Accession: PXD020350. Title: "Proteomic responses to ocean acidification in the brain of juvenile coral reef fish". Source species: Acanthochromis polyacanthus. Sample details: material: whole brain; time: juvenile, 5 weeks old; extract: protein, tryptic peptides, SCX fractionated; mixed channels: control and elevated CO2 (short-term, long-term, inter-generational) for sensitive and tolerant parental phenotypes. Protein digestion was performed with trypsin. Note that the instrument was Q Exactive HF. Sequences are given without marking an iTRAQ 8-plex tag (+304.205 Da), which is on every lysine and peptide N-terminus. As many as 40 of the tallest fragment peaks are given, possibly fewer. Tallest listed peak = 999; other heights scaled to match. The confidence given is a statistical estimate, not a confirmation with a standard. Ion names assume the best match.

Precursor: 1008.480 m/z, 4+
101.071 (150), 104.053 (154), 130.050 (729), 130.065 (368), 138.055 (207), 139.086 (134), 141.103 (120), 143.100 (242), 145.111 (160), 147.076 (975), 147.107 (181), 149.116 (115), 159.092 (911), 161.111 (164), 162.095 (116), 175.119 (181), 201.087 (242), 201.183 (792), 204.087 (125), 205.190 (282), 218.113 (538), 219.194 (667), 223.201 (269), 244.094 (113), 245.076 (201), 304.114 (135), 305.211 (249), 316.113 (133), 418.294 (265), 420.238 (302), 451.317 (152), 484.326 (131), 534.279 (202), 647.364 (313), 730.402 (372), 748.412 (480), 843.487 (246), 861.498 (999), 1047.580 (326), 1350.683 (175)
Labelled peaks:
147.076	y1
218.113	y2
420.238	b1
534.279	b2
647.364	b3
748.412	b4
861.498	b5
1047.580	b6
1350.683	b9
130.050	y1-17
201.087	y2-17
730.402	b4-18
843.487	b5-18
244.094	QD internal
245.076	ED internal
304.114	TSD internal
316.113	EGE internal
101.071	Q immonium
104.053	M immonium
159.092	W immonium
305.211	tag ion
Possible identities:
#1 DNLTLWTSDMQGEGEEQNKEALQDVEDEAQ [fairly high]
Formula: C154[13C]14H264N44[15N]2O66S
Monoisotopic mass: 4029.8847 Da
Bonds covered: 9 of 29
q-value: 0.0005
Source protein: 14-3-3 protein epsilon (YWHAE, A0A3Q1F165)
Position in protein: 232-261
Observed mass: 4029.891 Da
Residues whose order the peaks leave open: T7-D9, M10-E28